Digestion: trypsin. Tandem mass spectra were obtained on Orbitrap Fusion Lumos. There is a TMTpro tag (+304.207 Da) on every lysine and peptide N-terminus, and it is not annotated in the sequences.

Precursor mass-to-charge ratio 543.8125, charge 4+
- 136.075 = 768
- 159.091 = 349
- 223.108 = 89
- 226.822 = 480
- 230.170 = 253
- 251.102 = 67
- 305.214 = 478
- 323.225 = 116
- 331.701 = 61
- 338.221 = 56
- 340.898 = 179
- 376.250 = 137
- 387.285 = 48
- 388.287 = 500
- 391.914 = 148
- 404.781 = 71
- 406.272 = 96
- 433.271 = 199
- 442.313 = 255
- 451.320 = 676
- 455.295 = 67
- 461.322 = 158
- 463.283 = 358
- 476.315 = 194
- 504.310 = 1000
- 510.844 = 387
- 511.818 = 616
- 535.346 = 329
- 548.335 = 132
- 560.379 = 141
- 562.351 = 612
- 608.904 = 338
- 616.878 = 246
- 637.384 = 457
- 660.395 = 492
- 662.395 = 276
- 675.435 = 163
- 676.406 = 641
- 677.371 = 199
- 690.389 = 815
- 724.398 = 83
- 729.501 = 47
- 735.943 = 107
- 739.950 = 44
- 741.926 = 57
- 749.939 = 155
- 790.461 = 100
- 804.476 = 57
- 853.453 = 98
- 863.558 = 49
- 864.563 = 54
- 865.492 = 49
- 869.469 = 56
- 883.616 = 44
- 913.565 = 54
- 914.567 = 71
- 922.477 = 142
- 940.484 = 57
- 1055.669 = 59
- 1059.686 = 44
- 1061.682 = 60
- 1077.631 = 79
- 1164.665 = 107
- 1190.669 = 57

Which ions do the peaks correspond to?
| m/z | ion |
|---|---|
| 451.320 | y1 +K |
| 637.384 | y3 +GE |
| 535.346 | y4++ +K |
| 616.878 | y5++ +Y |
| 660.395 | y6++ +S |
| 741.926 | y7++ +Y |
| 376.250 | b1 +A |
| 433.271 | b2 +G |
| 504.310 | b3 +A |
| 690.389 | b4 +W |
| 853.453 | b5 +Y |
| 940.484 | b6 +S |
| 562.351 | y2-H2O |
| 922.477 | b6-H2O |
| 476.315 | a3 |
| 662.395 | a4 |
| 223.108 | int YS-CO |
| 251.102 | int YS |
| 136.075 | immonium Y |
| 159.091 | immonium W |
| 305.214 | cleaved tag |

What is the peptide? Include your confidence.
1. AGAWYSYKGEK - very high